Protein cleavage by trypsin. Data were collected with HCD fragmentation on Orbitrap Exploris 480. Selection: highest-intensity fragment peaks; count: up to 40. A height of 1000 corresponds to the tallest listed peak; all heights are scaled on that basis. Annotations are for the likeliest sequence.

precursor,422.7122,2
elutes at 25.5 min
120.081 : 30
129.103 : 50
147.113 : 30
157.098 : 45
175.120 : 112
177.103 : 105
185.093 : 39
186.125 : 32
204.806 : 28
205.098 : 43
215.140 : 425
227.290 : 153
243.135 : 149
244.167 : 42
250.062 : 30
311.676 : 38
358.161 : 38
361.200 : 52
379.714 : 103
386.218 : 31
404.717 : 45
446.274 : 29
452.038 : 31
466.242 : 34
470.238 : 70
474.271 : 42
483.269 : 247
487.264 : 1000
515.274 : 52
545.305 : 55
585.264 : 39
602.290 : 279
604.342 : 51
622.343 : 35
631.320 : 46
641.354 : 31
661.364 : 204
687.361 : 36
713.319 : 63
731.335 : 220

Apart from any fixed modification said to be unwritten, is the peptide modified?
No modification to report.

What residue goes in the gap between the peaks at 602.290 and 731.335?
The observed gap, 129.045, agrees with the residue mass of glutamate (E), 129.043.

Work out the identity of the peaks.
175.120 -> y1 | 487.264 -> y4 | 602.290 -> y5 | 731.335 -> y6 | 243.135 -> b2 | 358.161 -> b3 | 470.238 -> y4-NH3 | 585.264 -> y5-NH3 | 713.319 -> y6-H2O | 215.140 -> a2

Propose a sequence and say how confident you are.
LEDPNTR (probable, 90%)

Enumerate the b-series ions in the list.
b2 and b3.

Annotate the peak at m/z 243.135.
Assignment for m/z 243.135: b2, i.e. the first 2 residues (LE), charge 1+.